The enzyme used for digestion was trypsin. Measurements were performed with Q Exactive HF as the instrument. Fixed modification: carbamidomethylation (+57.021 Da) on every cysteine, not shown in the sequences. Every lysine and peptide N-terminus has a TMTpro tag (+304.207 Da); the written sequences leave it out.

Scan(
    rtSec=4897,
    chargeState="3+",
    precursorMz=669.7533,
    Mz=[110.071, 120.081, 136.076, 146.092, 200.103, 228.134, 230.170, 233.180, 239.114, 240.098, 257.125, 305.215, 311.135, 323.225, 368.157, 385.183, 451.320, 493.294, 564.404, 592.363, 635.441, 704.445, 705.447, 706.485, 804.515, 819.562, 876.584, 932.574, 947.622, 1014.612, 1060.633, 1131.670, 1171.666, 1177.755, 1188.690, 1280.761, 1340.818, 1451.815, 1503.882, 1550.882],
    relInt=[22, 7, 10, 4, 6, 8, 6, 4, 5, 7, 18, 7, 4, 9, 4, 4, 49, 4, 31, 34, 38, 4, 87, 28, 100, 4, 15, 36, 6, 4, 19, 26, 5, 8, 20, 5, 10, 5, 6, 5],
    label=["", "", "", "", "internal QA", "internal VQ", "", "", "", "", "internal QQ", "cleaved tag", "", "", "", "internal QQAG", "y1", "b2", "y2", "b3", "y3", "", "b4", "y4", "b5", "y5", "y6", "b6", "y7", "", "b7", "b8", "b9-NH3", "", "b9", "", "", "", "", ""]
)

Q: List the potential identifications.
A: TSVLVQQAGLAALK (very high, 99%)

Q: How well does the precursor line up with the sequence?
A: Calculated m/z: 669.7534; error: -0.2 ppm.

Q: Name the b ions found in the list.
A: b2, b3, b4, b5, b6, b7, b8 and b9.

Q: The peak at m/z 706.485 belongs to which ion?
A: m/z 706.485 is y4: the last 4 residues (AALK), charge 1+.